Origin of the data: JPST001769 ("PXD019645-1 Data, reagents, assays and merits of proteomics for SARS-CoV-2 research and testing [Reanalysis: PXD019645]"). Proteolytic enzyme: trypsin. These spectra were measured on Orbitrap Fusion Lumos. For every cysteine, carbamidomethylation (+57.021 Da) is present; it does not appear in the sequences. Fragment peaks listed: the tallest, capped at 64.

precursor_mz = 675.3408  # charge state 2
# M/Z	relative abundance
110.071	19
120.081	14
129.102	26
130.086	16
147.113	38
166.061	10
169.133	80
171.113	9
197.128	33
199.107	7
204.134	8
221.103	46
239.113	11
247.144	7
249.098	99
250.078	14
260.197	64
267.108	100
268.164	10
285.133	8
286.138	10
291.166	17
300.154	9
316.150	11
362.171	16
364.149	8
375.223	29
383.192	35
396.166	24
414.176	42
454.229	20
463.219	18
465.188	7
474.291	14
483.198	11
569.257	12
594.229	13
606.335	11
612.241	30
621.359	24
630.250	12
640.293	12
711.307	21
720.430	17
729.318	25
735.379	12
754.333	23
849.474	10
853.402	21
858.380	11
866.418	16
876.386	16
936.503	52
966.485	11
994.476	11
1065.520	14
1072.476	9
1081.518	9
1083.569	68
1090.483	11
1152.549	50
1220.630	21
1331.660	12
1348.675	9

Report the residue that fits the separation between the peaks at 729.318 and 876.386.
The distance between the peaks is 147.068, which fits the residue mass of phenylalanine (F), 147.068.

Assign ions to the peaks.
- 267.108: b2
- 249.098: b2-H2O
- 1083.569: y9
- 260.197: y2
- 936.503: y8
- 414.176: b3
- 147.113: y1
- 612.241: b5-H2O
- 375.223: y3
- 129.102: y1-H2O
- 729.318: b6
- 621.359: y5
- 396.166: b3-H2O
- 1220.630: y10
- 711.307: b6-H2O
- 110.071: imm(H)
- 463.219: int(FSEV)
- 720.430: y6
- 362.171: int(FVD)
- 130.086: y1-NH3
- 876.386: b7
- 474.291: y4
- 120.081: imm(F)
- 630.250: b5
- 483.198: b4-H2O
- 239.113: a2
- 316.150: int(SEV)
- 1090.483: b9
- 858.380: b7-H2O
- 849.474: y7
- 1072.476: b9-H2O
- 364.149: int(FSE)
- 285.133: int(HF)
- 247.144: int(VF)

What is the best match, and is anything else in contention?
1. EHFSEVFVDLK | 99%

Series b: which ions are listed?
b2, b3, b5, b6, b7 and b9.

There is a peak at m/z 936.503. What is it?
The peak at m/z 936.503 is y8: the last 8 residues (SEVFVDLK), charge 1+.

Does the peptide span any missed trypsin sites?
It has none.

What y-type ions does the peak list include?
y1, y2, y3, y4, y5, y6, y7, y8, y9 and y10.